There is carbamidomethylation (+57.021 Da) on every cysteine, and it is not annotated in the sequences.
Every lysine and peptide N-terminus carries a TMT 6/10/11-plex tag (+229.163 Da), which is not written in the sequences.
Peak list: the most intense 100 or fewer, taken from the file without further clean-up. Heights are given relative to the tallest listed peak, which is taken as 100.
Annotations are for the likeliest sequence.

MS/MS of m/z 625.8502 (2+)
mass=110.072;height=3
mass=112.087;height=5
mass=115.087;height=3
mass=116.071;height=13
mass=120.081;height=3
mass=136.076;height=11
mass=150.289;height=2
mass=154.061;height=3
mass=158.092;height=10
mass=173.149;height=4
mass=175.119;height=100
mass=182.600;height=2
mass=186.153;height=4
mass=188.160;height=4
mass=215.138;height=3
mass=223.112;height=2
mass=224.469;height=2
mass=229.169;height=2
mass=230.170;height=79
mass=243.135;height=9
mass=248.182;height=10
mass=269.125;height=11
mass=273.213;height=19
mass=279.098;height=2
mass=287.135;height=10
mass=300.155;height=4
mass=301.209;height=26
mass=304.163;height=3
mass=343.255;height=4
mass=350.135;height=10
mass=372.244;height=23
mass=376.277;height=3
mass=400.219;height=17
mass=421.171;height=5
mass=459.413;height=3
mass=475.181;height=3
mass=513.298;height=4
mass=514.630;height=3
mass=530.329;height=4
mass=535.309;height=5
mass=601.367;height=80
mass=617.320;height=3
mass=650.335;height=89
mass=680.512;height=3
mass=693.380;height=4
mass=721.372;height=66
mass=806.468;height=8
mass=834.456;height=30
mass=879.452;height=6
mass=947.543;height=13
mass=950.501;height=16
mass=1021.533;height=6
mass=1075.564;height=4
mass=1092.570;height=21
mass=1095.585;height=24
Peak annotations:
| m/z | ion |
|---|---|
| 112.09 | immonium R-NH3 |
| 136.08 | immonium Y |
| 158.09 | y1-NH3 |
| 175.12 | y1 |
| 215.14 | internal LE-CO |
| 230.17 | tag ion |
| 243.14 | internal LE |
| 273.21 | a1 |
| 279.10 | internal YD |
| 287.14 | y2-NH3 |
| 300.16 | internal DAI |
| 301.21 | b1 |
| 304.16 | y2 |
| 350.14 | internal AYD |
| 372.24 | b2 |
| 400.22 | y3-NH3 |
| 421.17 | internal AYDA |
| 513.30 | y4-NH3 |
| 530.33 | y4 |
| 535.31 | b3 |
| 601.37 | y5 |
| 650.34 | b4 |
| 693.38 | a5 |
| 721.37 | b5 |
| 834.46 | b6 |
| 879.45 | y7 |
| 947.54 | b7 |
| 950.50 | y8 |
Likeliest peptide: AAYDAILER, 99%
Formula: C53[13C]4H92N13[15N]O17
Calculated mass: 1249.6869 Da
Precursor mass error: -0.9 ppm
Share of listed intensity explained: 81%
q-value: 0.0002
Observed mass: 1249.686 Da

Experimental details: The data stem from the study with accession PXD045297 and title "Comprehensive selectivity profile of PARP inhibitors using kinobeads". The origin of the sample is Homo sapiens. Recorded for this sample: material: lysate mix of HEK293, K-562, HepG2 cells and placenta; method: kinobeads pull-down, TMT labelled. The digestion used trypsin.